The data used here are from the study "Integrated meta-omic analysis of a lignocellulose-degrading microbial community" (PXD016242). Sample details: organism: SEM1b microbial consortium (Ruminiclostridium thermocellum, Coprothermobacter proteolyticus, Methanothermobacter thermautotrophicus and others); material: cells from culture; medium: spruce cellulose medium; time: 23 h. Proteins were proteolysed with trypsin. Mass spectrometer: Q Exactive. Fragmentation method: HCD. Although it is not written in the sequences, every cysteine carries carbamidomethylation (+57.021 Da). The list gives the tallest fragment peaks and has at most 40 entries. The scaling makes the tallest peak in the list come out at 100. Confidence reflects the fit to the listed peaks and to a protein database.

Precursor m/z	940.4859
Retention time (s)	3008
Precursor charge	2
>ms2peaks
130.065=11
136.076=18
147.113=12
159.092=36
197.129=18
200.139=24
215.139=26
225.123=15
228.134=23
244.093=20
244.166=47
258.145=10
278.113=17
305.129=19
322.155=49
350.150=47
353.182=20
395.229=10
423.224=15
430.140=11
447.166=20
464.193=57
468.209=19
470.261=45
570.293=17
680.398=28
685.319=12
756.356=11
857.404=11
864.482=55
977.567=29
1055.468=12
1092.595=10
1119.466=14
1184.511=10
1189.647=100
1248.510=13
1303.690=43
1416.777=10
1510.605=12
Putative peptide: WYNINPDLPSPLPEPK
Posterior probability: 99%
Molecular formula: C89H130N20O25
Calculated monoisotopic mass: 1878.9516 Da
Explained intensity: 71%
Bonds covered: 11 of 15
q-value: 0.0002
Taxon: Methanothermobacter thermautotrophicus
Residues whose order the peaks leave open: W1-Y2, P9-S10, P11-L12, P13-E14
Annotated peaks: y11 at 1189.647 | b3 at 464.193 | y8 at 864.482 | a2 at 322.155 | y2 at 244.166 | b2 at 350.150 | y4 at 470.261 | y12 at 1303.690 | imm. W at 159.092 | y9 at 977.567 | y6 at 680.398 | internal NI-CO at 200.139 | internal NI at 228.134 | b3-NH3 at 447.166 | imm. Y at 136.076 | internal YN at 278.113 | internal PDLP at 423.224 | y1 at 147.113 | y13 at 1416.777 | y10 at 1092.595 | internal LPSP at 395.229